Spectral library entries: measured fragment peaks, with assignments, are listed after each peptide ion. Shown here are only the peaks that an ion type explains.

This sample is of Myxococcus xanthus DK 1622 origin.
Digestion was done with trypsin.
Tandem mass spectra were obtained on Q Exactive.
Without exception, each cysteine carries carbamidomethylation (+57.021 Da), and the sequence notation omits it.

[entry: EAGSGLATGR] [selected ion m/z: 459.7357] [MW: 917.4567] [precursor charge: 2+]
74.061 12 immonium T
84.045 18 immonium E-H2O
86.097 67 immonium L/I
102.055 29 a1
112.087 6 immonium R-NH3
117.066 31 int. GS-CO
127.050 8 int. GS-H2O
143.118 9 int. GL-CO
145.061 12 int. GS
158.092 8 y1-NH3
171.113 12 int. GL
173.092 47 a2
175.119 25 y1
183.076 42 b2-H2O
201.086 16 b2
216.098 3 int. AGS
232.141 19 y2
240.097 8 b3-H2O
258.109 3 b3
258.145 3 int. SGL
316.162 5 y3-NH3
327.129 7 b4-H2O
333.188 37 y3
350.691 11 y8-H2O^2+
384.151 15 b5-H2O
386.213 7 y4-H2O
404.225 100 y4
451.227 3 precursor-NH3^2+
517.308 25 y5
574.330 54 y6
661.362 13 y7
700.372 3 y8-H2O
718.385 45 y8
789.416 6 y9
END
Confidence: very high

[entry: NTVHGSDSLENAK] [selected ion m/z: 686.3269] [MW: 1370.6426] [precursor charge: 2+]
110.072 100 immonium H
129.103 40 y1-H2O
130.086 26 y1-NH3
147.113 35 y1
188.103 12 a2
195.088 9 int. HG
198.087 24 b2-H2O
216.097 48 b2
218.150 25 y2
237.133 10 int. VH
297.156 13 b3-H2O
315.165 8 b3
332.194 41 y3
452.225 15 b4
529.249 48 y10^2+
578.786 10 y11^2+
661.341 9 y6
677.816 33 precursor-NH3^2+
776.379 9 y7
863.404 12 y8
920.430 81 y9
1057.495 56 y10
END
Confidence: very high